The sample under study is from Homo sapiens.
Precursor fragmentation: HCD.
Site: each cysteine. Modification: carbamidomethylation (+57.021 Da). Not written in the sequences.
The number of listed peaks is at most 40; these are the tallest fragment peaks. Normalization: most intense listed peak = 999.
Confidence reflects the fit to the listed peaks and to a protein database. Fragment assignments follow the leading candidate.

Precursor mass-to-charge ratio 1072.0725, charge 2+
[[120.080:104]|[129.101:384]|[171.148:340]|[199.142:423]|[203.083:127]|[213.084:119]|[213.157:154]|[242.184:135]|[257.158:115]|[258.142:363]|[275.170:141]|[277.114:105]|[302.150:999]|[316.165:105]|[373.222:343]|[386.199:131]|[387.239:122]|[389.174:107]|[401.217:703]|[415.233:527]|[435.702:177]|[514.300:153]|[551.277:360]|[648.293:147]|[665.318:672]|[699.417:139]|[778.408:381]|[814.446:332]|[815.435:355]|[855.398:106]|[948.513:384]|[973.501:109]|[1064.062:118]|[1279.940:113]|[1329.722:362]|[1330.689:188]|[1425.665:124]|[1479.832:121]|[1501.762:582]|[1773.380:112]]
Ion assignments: 275.170 = y2, 551.277 = y4, 665.318 = y5, 778.408 = y6, 948.513 = y8, 1329.722 = y12, 1501.762 = y14, 815.435 = y15^2, 129.101 = y1-18, 258.142 = y2-17, 386.199 = y3-18, 648.293 = y5-17, 120.080 = imm. F
Possible sequences:
* [Acetyl]-VCVLKGDGPVQGIINFEQK - highly likely
Precursor mass error: +7.5 ppm; Bonds covered: 8 of 18; Protein's organism: Homo sapiens